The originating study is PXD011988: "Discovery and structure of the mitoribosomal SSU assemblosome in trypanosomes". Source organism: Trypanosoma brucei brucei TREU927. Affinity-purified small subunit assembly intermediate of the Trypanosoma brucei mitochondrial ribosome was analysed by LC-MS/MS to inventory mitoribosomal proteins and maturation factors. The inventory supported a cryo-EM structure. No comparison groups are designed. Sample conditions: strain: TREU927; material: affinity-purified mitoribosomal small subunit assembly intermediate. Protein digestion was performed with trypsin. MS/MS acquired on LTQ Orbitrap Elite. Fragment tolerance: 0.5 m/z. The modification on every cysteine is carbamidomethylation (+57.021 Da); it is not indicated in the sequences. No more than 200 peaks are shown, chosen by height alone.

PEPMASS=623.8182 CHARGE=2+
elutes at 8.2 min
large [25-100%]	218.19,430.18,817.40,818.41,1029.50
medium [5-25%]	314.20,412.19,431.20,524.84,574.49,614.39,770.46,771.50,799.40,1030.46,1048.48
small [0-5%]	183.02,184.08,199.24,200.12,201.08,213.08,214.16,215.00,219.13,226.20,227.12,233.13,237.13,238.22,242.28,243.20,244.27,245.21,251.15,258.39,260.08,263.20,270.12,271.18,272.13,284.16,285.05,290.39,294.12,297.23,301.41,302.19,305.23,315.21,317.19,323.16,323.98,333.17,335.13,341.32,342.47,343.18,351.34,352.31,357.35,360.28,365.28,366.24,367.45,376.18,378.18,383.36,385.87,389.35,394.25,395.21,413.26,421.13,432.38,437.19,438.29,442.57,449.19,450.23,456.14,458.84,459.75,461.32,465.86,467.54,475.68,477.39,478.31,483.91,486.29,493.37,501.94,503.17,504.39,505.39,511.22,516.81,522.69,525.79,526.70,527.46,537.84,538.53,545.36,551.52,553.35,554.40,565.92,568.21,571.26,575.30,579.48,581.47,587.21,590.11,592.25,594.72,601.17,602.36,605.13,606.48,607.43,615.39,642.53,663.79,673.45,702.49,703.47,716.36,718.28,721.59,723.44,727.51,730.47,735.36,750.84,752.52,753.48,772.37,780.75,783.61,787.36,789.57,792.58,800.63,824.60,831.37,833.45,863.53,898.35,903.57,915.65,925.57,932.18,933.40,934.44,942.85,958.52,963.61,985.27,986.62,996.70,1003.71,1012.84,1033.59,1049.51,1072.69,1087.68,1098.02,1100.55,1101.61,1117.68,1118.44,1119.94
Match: VVDYPKDPDAK
Conf.: very strong, 99%
PTMs: none | Theoretical neutral mass: 1245.6241 Da | Error: -1.8 ppm | Backbone bonds with an ion: 6 of 10 | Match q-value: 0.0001 | Measured neutral mass: 1245.622 Da | Order not shown by the fragments: P5-K6, P8-D9, A10-K11
Fragment assignments: b7 = 817.40; y4 = 430.18; b7 M+1 = 818.41; y2 = 218.19; b9 = 1029.50; y7 = 770.46; y4 M+1 = 431.20; y9(2+) = 524.84; y9 = 1048.48; y7 M+1 = 771.50; y4-H2O = 412.19; b3 = 314.20; b7-H2O = 799.40; y8(2+) = 467.54; y8 = 933.40; y9 M+1 = 1049.51; y2-H2O = 200.12; a4 = 449.19; y8 M+1 = 934.44; y5 = 545.36; y4-H2O M+1 = 413.26